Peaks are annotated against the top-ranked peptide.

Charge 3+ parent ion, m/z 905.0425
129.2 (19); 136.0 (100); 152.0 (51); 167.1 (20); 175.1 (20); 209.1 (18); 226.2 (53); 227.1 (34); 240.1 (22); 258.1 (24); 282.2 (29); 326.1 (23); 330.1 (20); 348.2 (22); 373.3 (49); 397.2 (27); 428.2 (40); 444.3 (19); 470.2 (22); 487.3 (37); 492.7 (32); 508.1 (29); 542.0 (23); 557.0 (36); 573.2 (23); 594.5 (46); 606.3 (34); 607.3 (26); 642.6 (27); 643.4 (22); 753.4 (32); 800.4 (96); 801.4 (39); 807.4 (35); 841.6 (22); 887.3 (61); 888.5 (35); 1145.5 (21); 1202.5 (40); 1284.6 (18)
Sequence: no confident match
Neutral mass: 2712.106 Da

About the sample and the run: Source organism: Mus musculus. Spectra from Orbitrap Fusion Lumos. MS2 resolution: low (0.5 m/z tolerance).